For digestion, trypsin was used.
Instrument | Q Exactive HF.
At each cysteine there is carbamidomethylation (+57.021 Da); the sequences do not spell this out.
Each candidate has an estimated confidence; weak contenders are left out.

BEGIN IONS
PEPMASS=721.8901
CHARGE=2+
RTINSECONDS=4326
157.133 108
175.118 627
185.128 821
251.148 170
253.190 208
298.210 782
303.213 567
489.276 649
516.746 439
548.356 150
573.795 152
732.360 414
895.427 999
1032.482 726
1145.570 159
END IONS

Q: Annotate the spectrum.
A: 175.118 is y1 +R | 303.213 is y2 +K | 489.276 is y4 +GE | 732.360 is y6 +QD | 895.427 is y7 +Y | 1032.482 is y8 +H | 516.746 is y8++ | 1145.570 is y9 +L | 185.128 is b2 +IA | 298.210 is b3 +L | 548.356 is b5 +LH | 157.133 is a2 | 251.148 is int(LH)

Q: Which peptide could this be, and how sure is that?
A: IALLHYQDGEKR (confidence 99%)

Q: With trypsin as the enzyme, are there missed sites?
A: After K11; 1 in total.

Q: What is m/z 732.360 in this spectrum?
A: The ion y6 gives the peak at m/z 732.360; it corresponds to the last 6 residues (QDGEKR), charge 1+.

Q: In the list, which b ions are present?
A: b2, b3 and b5.

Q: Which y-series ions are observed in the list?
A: y1, y2, y4, y6, y7, y8 and y9.